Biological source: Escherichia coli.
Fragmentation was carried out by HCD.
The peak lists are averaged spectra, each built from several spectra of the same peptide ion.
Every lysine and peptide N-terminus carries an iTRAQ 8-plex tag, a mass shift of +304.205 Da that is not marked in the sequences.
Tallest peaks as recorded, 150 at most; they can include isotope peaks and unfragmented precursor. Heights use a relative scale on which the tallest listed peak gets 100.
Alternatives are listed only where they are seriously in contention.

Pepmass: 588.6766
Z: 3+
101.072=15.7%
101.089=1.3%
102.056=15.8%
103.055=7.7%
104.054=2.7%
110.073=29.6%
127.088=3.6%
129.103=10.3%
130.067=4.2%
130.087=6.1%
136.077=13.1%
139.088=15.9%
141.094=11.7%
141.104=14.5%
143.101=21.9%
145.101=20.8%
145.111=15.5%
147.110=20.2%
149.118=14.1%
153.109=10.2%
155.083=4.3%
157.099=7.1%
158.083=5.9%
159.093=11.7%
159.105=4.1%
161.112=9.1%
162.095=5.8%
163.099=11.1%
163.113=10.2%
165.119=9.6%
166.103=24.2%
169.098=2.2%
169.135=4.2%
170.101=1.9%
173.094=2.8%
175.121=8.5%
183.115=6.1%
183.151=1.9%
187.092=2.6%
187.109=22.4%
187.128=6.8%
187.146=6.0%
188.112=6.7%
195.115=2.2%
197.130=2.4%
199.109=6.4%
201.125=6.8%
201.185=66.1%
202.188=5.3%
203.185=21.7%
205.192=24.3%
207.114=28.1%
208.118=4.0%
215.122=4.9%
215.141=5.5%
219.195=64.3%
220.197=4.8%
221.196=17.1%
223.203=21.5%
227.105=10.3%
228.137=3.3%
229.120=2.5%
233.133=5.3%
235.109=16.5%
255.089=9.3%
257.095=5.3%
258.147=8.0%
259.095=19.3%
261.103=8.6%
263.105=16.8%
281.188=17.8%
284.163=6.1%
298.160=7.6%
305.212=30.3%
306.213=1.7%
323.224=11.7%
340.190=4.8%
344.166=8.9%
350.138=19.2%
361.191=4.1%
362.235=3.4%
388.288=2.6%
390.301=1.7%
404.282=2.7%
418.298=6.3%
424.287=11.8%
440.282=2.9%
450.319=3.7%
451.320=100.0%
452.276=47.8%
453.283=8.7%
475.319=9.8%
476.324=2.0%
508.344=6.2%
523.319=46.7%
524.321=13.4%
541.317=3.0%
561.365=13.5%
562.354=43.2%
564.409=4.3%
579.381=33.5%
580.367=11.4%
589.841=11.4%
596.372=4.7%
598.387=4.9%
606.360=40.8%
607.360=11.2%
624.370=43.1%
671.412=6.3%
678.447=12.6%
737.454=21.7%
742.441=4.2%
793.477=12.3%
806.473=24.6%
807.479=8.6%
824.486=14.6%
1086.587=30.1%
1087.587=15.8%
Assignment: FATLSFDVQK
Est. probability: 0.99
Also possible: nothing close
Elemental formula: C68[13C]14H130N18[15N]2O22
Intensity explained: 36%
Protein match: Chromosome partition protein MukB (mukB, P22523)
Location: 801-810
Taxon: Escherichia coli
Residues whose order the peaks leave open: F1-A2
Ion assignments: 101.072: imm. Q | 305.212: cleaved tag | 306.213: cleaved tag iso1 | 350.138: int. SFD | 424.287: a1 | 451.320: y1 | 523.319: b2 | 524.321: b2 iso1 | 561.365: y2-H2O | 562.354: y2-NH3 | 579.381: y2 | 596.372: a3 | 606.360: b3-H2O | 607.360: b3-H2O iso1 | 624.370: b3 | 678.447: y3 | 737.454: b4 | 793.477: y4 | 806.473: b5-H2O | 807.479: b5-H2O iso1 | 824.486: b5 | 1086.587: b7 | 1087.587: b7 iso1